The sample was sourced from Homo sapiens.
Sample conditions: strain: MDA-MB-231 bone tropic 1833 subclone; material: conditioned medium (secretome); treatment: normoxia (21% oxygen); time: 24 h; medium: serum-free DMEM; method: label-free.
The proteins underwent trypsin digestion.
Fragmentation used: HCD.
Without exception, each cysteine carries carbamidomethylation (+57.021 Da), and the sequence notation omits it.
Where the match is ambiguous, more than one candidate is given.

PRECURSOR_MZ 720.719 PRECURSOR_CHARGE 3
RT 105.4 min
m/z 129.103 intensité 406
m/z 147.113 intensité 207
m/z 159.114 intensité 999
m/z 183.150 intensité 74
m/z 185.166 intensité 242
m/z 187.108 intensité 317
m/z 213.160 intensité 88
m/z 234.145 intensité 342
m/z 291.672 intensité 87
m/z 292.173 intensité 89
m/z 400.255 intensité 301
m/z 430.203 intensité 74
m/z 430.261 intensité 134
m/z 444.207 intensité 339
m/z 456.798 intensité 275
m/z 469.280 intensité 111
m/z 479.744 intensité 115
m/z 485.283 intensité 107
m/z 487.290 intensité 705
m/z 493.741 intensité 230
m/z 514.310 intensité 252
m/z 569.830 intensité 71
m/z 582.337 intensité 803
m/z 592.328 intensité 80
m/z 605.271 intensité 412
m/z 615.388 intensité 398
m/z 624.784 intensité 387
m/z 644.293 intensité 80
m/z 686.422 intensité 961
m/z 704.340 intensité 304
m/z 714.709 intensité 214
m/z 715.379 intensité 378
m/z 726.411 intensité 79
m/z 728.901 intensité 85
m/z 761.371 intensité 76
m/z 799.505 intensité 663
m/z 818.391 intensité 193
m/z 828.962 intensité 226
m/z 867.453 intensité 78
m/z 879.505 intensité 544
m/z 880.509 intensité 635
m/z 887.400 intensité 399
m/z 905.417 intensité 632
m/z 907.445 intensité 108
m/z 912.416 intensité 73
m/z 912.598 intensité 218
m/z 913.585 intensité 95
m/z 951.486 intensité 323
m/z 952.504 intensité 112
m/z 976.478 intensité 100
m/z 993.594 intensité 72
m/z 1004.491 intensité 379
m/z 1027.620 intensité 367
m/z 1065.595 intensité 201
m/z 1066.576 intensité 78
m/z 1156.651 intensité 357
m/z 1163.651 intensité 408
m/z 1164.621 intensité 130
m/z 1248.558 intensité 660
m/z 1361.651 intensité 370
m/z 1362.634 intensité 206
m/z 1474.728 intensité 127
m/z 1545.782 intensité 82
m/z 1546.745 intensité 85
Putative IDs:
- RTMSEVGGSVEDLIAKGPVSK, 99%
Modifications: none; Calculated mass: 2159.1256 Da; Bonds covered: 15 of 20; Measured neutral mass: 2159.135 Da; Residues whose order the peaks leave open: R1-E5, P18-V19
Peaks accounted for:
y1-H2O	129.10
y1	147.11
int(SV-CO)	159.11
int(SV)	187.11
y2	234.15
y8++	400.26
y4	430.26
b9-H2O++	444.21
y9++	456.80
y5-H2O	469.28
y5	487.29
b10-H2O++	493.74
y10++	514.31
y11-H2O++	569.83
b5	605.27
y6	615.39
b12++	624.78
y7	686.42
b6	704.34
precursor-H2O+++	714.71
y15++	728.90
b7	761.37
y8	799.51
b8	818.39
b9-H2O	887.40
b9	905.42
y9	912.60
b10	1004.49
y10	1027.62
y11	1156.65
b12	1248.56
b13	1361.65
b14	1474.73
b15	1545.78